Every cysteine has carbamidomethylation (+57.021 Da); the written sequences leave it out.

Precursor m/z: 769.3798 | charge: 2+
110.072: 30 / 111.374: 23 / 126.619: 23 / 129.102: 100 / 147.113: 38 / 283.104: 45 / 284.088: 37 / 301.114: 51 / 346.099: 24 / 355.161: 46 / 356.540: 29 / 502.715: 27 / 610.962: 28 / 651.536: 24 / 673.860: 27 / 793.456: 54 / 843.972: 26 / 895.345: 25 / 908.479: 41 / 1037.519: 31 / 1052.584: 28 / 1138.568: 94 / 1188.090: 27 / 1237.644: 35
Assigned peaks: 129.102 = y1-H2O | 147.113 = y1 | 283.104 = b3-H2O | 284.088 = b3-NH3 | 301.114 = b3 | 793.456 = y6 | 908.479 = y7 | 1037.519 = y8 | 1138.568 = y9 | 1237.644 = y10
Proposed sequence: QGDVTEDETIRFK, very strong
Modified residues: none | Chemical formula: C65H104N18O25 | Calculated mass: 1536.7420 Da | Mass error: +2.0 ppm | Matched intensity: 58% | Cleavages seen: 6 of 12 | From protein: Vacuolar protein-sorting-associated protein 36 (Vps36, Q91XD6) | Protein positions: 206-218 | Order taken from the database: Q1-D3, E8-F12

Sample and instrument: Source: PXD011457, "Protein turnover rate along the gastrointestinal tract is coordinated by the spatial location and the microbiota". The sample is from Mus musculus. Sample conditions: fraction: SAX fraction pH 3. The proteins underwent trypsin digestion. For these spectra the fragmentation method was HCD.